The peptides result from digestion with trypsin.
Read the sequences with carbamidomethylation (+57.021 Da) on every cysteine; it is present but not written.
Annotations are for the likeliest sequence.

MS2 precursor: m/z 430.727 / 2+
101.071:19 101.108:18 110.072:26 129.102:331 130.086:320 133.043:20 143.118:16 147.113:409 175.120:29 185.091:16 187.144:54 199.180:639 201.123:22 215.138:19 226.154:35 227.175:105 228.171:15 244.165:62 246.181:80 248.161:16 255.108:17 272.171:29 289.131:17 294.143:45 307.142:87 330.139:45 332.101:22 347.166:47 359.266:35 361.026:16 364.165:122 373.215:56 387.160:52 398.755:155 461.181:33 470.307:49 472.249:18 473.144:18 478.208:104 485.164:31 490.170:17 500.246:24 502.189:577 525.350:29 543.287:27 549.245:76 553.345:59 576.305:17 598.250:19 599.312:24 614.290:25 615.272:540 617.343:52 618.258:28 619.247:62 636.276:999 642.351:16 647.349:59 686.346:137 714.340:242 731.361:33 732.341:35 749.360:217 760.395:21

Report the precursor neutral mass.
M = (m/z − 1.00728) × 2 = 859.439 Da.

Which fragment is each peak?
502.189 b4; 615.272 b5; 147.113 y1; 129.102 y1-H2O; 130.086 y1-NH3; 714.340 b6; 686.346 a6; 246.181 y2; 373.215 y6++; 387.160 b3; 359.266 y3; 485.164 b4-NH3; 500.246 RDDI internal; 598.250 b5-NH3; 101.108 K immonium; 255.108 b2-NH3; 228.171 y2-H2O

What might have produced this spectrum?
DRDDIVK
P(correct): 99%
Competing matches: -
Probable co-eluting peptide: IISANGCK, charge 2, m/z 431.73; its peaks: 227.175 b2; 307.142 y2; 364.165 y3; 478.208 y4; 549.245 y5; 636.276 y6; 749.360 y7